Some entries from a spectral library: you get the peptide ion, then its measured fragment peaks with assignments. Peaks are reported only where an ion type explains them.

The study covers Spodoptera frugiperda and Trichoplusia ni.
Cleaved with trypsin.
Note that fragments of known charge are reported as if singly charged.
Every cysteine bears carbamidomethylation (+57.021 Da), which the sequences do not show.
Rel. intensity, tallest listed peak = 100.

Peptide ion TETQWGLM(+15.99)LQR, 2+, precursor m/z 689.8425
1148.580/9 "y9"
1084.587/11 "y9-CH4SO"
1047.534/9 "y8"
983.544/20 "y8-CH4SO"
919.484/100 "y7"
855.485/90 "y7-CH4SO"
733.398/69 "y6"
676.379/7 "y5"
669.404/65 "y6-CH4SO"
563.296/8 "y4"
515.767/7 "y8-NH3++"
442.194/6 "b4-H2O"
332.145/7 "b3"
314.138/7 "b3-H2O"
231.097/46 "b2"
230.115/31 "int. TQ"
203.103/41 "a2"
175.119/23 "y1"
159.092/4 "W immonium"
Match confidence: secure, 99%

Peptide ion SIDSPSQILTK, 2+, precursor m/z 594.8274
988.534/91 "y9"
970.521/8 "y9-H2O"
873.507/26 "y8"
786.475/40 "y7"
768.458/2 "y7-H2O"
689.418/6 "y6"
602.388/1 "y5"
539.318/4 "int. PSQIL"
474.328/2 "y4"
426.236/5 "int. PSQI"
403.183/2 "b4"
393.742/6 "y7++"
361.246/7 "y3"
316.151/14 "b3"
313.151/5 "int. PSQ"
248.161/5 "y2"
203.066/6 "int. DS"
201.123/25 "b2"
185.092/2 "int. SP"
173.129/100 "a2"
167.082/1 "int. SP-H2O"
157.097/2 "int. SP-CO"
147.113/4 "y1"
130.087/2 "y1-NH3"
129.103/2 "y1-H2O"
Match confidence: secure, 99%

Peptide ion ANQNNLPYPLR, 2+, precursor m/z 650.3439
1114.602/6 "y9"
1097.584/5 "y9-NH3"
986.542/29 "y8"
872.499/15 "y7"
758.456/13 "y6"
655.316/3 "b6"
645.373/100 "y5"
638.289/2 "b6-NH3"
548.320/5 "y4"
525.206/3 "b5-NH3"
385.256/16 "y3"
357.153/2 "int. NQN"
297.119/2 "b3-NH3"
243.108/2 "int. NQ"
186.087/5 "b2"
175.119/7 "y1"
169.061/2 "b2-NH3"
136.076/2 "Y immonium"
Match confidence: secure, 99%

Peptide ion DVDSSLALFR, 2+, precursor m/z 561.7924
908.486/100 "y8"
793.459/32 "y7"
706.428/17 "y6"
619.400/4 "y5"
506.311/20 "y4"
435.272/4 "y3"
330.131/3 "b3"
322.187/5 "y2"
215.103/21 "b2"
201.124/3 "int. SL"
187.108/78 "a2"
175.119/10 "y1"
120.081/3 "F immonium"
Match confidence: secure, 99%

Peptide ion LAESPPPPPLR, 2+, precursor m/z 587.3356
989.548/4 "y9"
860.509/14 "y8"
773.470/100 "y7"
676.415/52 "y6"
579.367/13 "y5"
290.184/5 "y5++"
195.114/3 "int. PP"
185.129/12 "b2"
175.120/2 "y1"
157.134/3 "a2"
Match confidence: secure, 99%